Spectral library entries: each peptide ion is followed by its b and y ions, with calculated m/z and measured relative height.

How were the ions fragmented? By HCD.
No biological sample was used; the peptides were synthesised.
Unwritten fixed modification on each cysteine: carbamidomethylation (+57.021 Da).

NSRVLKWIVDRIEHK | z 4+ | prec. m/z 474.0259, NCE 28
147.113(546) [y1], 284.172(162) [y2], 333.203(44) [b8(3+)], 341.703(75) [y5(2+)], 349.719(52) [b6(2+)],
399.217(203) [y6(2+)], 399.224(203) [y9(3+)], 441.923(60) [y10(3+)], 442.759(324) [b7(2+)], 448.751(336) [y7(2+)],
457.252(266) [b4], 499.301(73) [b8(2+)], 505.293(689) [y8(2+)], 526.298(83) [y4], 537.311(125) [b13(3+)],
564.674(92) [y13(3+)], 570.336(597) [b5], 582.997(250) [b14(3+)], 593.684(169) [y14(3+)], 598.333(999) [y9(2+)],
662.380(148) [y10(2+)], 698.431(479) [b6], 805.462(167) [b13(2+)]

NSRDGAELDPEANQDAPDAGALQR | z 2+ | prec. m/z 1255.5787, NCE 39
175.119(229) [y1], 202.082(19) [b2], 303.178(45) [y2], 358.183(129) [b3], 416.262(29) [y3],
473.210(317) [b4], 487.299(20) [y4], 530.232(18) [b5], 544.320(48) [y5], 615.357(766) [y6],
827.437(87) [y8], 843.396(55) [b8], 898.474(509) [y9], 958.422(999) [b9], 1141.560(19) [y11],
1184.518(49) [b11], 1255.603(129) [y12], 1326.640(54) [y13], 1552.735(278) [y15], 1612.683(48) [b15]

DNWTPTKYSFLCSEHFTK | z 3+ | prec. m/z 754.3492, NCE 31
147.113(110) [y1], 230.077(497) [b2], 248.160(176) [y2], 374.685(38) [y6(2+)], 395.229(210) [y3],
416.156(226) [b3], 454.700(103) [y7(2+)], 511.242(93) [y8(2+)], 517.204(152) [b4], 532.288(251) [y4],
547.251(13) [b9(2+)], 584.776(37) [y9(2+)], 628.292(49) [y10(2+)], 709.824(49) [y11(2+)], 748.362(406) [y6],
773.872(196) [y12(2+)], 824.395(91) [y13(2+)], 872.922(999) [y14(2+)], 908.393(752) [y7], 923.446(462) [y15(2+)],
933.909(17) [b15(2+)], 1006.463(52) [b8], 1016.485(96) [y16(2+)], 1021.477(305) [y8], 1057.967(39) [b17(2+)],
1093.495(81) [b9], 1168.546(175) [y9], 1240.563(81) [b10], 1255.578(235) [y10], 1418.641(181) [y11],
1546.736(15) [y12]

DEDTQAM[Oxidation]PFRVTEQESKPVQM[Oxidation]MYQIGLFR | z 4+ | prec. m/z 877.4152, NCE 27
175.119(297) [y1], 245.077(862) [b2], 360.104(668) [b3], 461.151(584) [b4], 492.293(643) [y4],
589.210(165) [b5], 605.377(493) [y5], 660.247(399) [b6], 733.436(320) [y6], 749.881(442) [y12(2+)],
807.283(194) [b7], 819.419(242) [y20(3+)], 857.444(404) [y14(2+)], 896.499(360) [y7], 900.793(963) [y22(3+)],
949.805(533) [y23(3+)], 973.484(999) [y24(3+)], 1016.170(235) [y25(3+)], 1050.516(778) [y17(2+)], 1498.755(287) [y12]

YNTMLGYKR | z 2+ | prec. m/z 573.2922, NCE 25
175.119(197) [y1], 262.153(20) [y4(2+)], 278.114(664) [b2], 303.214(68) [y2], 318.695(32) [y5(2+)],
379.161(423) [b3], 384.215(26) [y6(2+)], 434.739(493) [y7(2+)], 466.277(69) [y3], 491.761(494) [y8(2+)],
510.202(78) [b4], 523.299(812) [y4], 623.286(54) [b5], 636.383(728) [y5], 680.307(14) [b6],
767.423(554) [y6], 868.471(999) [y7], 982.514(154) [y8]

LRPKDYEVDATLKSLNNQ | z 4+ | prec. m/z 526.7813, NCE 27
147.076(639) [y1], 261.119(179) [y2], 270.192(366) [b2], 305.687(52) [b5(2+)], 372.861(23) [b9(3+)],
375.162(32) [y3], 387.219(56) [b6(2+)], 408.732(10) [y7(2+)], 430.223(67) [b11(3+)], 451.740(272) [b7(2+)],
495.340(47) [b4], 501.274(471) [b8(2+)], 510.616(21) [b13(3+)], 539.626(158) [b14(3+)], 552.288(16) [y10(2+)],
558.788(999) [b9(2+)], 577.321(249) [b15(3+)], 594.306(855) [b10(2+)], 615.335(411) [b16(3+)], 644.830(631) [b11(2+)],
653.350(412) [b17(3+)], 701.372(308) [b12(2+)], 703.373(68) [y6], 773.430(47) [b6], 808.936(51) [b14(2+)],
816.457(29) [y7], 865.478(75) [b15(2+)], 902.473(83) [b7], 922.499(118) [b16(2+)], 1001.541(41) [b8],
1116.568(32) [b9], 1187.605(20) [b10], 1288.653(13) [b11], 1401.737(25) [b12]

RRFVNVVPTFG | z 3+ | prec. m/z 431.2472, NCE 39
157.108(24) [b2(2+)], 223.108(279) [y2], 280.177(34) [b4(2+)], 337.198(999) [b5(2+)], 386.732(997) [b6(2+)],
436.267(745) [b7(2+)], 484.793(202) [b8(2+)], 535.317(38) [b9(2+)], 559.346(18) [b4], 673.389(118) [b5],
772.458(196) [b6], 871.526(97) [b7]

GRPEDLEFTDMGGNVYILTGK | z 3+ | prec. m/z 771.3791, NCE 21
147.113(28) [y1], 204.134(295) [y2], 214.130(48) [b2], 305.182(365) [y3], 334.672(9) [b6(2+)],
397.245(8) [y7(2+)], 399.193(78) [b7(2+)], 418.266(382) [y4], 440.225(13) [b4], 454.266(15) [y8(2+)],
472.727(275) [b8(2+)], 482.777(8) [y9(2+)], 511.287(19) [y10(2+)], 523.251(323) [b9(2+)], 531.350(177) [y5],
555.252(43) [b5], 576.808(184) [y11(2+)], 580.765(756) [b10(2+)], 634.321(73) [y12(2+)], 646.285(365) [b11(2+)],
668.336(100) [b6], 674.796(263) [b12(2+)], 684.845(118) [y13(2+)], 694.413(550) [y6], 703.306(114) [b13(2+)],
758.379(79) [y14(2+)], 760.328(223) [b14(2+)], 793.482(148) [y7], 797.379(420) [b7], 809.862(379) [b15(2+)],
891.394(129) [b16(2+)], 907.525(138) [y8], 944.447(221) [b8], 947.936(157) [b17(2+)], 964.546(350) [y9],
1004.478(151) [b18(2+)], 1021.568(999) [y10], 1045.495(108) [b9], 1050.004(9) [y19(2+)], 1055.001(118) [b19(2+)],
1152.608(210) [y11], 1160.522(357) [b10], 1267.635(169) [y12], 1291.562(45) [b11], 1348.584(13) [b12],
1368.683(63) [y13], 1405.605(18) [b13], 1515.751(8) [y14]